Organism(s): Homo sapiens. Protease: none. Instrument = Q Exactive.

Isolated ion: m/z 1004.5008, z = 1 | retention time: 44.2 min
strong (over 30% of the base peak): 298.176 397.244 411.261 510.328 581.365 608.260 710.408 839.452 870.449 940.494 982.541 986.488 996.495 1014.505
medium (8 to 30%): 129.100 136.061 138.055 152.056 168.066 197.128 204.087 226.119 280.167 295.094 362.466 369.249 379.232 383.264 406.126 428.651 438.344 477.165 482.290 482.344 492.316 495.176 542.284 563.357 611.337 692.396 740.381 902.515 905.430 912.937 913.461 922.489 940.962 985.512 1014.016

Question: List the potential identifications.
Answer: VPTVIAEEM(ox)
Match confidence: secure

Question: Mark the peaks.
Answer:
| m/z | ion |
|---|---|
| 295.09 | y2 |
| 495.18 | y4 |
| 608.26 | y5 |
| 905.43 | y8 |
| 197.13 | b2 |
| 298.18 | b3 |
| 397.24 | b4 |
| 510.33 | b5 |
| 581.37 | b6 |
| 710.41 | b7 |
| 839.45 | b8 |
| 406.13 | y3-H2O |
| 477.17 | y4-H2O |
| 379.23 | b4-H2O |
| 492.32 | b5-H2O |
| 563.36 | b6-H2O |
| 692.40 | b7-H2O |
| 369.25 | a4 |
| 940.49 | precursor-CH4SO |
| 986.49 | precursor-H2O |
| 411.26 | internal PTVI |
| 611.34 | internal PTVIAE |

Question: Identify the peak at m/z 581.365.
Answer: The identity of the m/z 581.365 peak is b6: the first 6 residues (VPTVIA), charge 1+.